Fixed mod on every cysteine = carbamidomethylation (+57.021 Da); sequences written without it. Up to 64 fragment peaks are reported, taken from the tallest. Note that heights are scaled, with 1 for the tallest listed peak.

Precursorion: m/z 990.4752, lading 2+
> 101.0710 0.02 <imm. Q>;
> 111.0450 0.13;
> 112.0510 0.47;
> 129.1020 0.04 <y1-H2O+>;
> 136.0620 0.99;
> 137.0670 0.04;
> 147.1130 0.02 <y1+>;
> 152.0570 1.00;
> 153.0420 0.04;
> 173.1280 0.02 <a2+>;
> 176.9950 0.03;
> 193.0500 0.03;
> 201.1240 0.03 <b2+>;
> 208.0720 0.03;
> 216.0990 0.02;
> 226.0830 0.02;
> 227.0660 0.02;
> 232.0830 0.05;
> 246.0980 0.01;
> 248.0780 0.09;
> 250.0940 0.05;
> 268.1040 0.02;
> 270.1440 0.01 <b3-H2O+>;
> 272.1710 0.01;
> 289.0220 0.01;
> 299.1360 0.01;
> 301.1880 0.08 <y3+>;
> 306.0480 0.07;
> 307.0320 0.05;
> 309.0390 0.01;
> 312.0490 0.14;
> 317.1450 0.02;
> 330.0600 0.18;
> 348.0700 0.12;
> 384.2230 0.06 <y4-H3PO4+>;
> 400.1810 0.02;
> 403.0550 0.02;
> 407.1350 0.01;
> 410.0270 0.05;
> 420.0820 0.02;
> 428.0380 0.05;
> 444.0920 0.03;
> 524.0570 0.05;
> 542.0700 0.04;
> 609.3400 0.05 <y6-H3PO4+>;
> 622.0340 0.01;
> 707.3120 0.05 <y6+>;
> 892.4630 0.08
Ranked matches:
#1 VTSQTTQQAEAKPQT[Phospho]PGK, 0.90
Mods: phosphorylation on T15
Elemental formula: C79H135N24O33P
Error: -0.1 ppm
Backbone bonds with an ion: 4 of 17
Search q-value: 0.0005
Protein's organism: Neurospora crassa
Measured neutral mass: 1978.936 Da

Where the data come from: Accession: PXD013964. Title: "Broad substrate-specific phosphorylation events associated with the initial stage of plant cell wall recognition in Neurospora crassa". The sample analysed here came from Neurospora crassa. Sample conditions: strain: FGSC 2489; genotype: wild type; medium: Vogel's salts, pre-grown on 2% sucrose; treatment: cellobiose; dose: 0.5%; time: 2 minute; extract: IMAC phosphopeptide enrichment. Enzyme: trypsin. Tandem mass spectra were obtained on Q Exactive.